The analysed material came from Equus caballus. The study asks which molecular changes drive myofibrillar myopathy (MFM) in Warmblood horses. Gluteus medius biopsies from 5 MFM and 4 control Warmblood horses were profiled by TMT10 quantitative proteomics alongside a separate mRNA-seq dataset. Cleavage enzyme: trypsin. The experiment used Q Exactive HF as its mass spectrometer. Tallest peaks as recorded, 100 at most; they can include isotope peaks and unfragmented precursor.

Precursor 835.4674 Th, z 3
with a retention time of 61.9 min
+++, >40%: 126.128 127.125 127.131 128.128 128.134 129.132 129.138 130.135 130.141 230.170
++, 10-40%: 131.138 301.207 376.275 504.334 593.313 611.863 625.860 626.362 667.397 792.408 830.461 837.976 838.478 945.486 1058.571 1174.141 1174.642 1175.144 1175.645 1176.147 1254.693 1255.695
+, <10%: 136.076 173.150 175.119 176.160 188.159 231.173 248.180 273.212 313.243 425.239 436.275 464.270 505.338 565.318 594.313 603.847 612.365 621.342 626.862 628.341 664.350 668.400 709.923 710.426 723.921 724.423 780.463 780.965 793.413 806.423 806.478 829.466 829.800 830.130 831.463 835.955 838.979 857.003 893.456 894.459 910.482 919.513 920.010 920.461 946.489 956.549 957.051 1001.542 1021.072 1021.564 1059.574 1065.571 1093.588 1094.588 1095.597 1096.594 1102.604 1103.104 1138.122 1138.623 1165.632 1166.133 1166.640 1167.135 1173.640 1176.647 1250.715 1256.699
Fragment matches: 376.28 y(1), 504.33 y(2), 667.40 y(3), 830.46 y(4), 945.49 y(5), 1058.57 y(6), 1254.69 y(8), 806.48 y(9)^2, 857.00 y(10)^2, 956.55 y(12)^2, 1021.07 y(13)^2, 1102.60 y(14)^2, 301.21 b(1), 464.27 b(2), 593.31 b(3), 664.35 b(4), 792.41 b(5), 893.46 b(6), 1250.72 b(7), 625.86 b(7)^2, 723.92 b(9)^2, 780.46 b(10)^2, 837.98 b(11)^2, 919.51 b(12)^2, 1093.59 y(14)-18^2, 273.21 a(1), 436.28 a(2), 565.32 a(3), 829.47 parent-18^3, 425.24 internal PVLD, 136.08 immonium Y, 230.17 tag ion, 126.13 reporter, 127.13 reporter, 127.13 reporter, 128.13 reporter, 128.13 reporter, 129.13 reporter, 129.14 reporter, 130.14 reporter, 130.14 reporter, 131.14 reporter, 231.17 tag ion M+1, 505.34 y(2) M+1, 594.31 b(3) M+1, 626.36 b(7)^2 M+1, 626.86 b(7)^2 M+2, 668.40 y(3) M+1, 724.42 b(9)^2 M+1, 780.97 b(10)^2 M+1, 793.41 b(5) M+1, 829.80 parent-18^3 M+1, 830.13 parent-18^3 M+2, 831.46 y(4) M+1, 838.48 b(11)^2 M+1, 838.98 b(11)^2 M+2, 894.46 b(6) M+1, 920.01 b(12)^2 M+1, 946.49 y(5) M+1, 957.05 y(12)^2 M+1, 1059.57 y(6) M+1, 1103.10 y(14)^2 M+1, 1255.70 y(8) M+1, 1256.70 y(8) M+2
Interpretation: (tmt)-AYEAQTK(tmt)PVLDYYQK(tmt) (0.99)
Bond coverage: 13 of 14; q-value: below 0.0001; Measured neutral mass: 2503.380 Da; Residues whose order the peaks leave open: P8-V9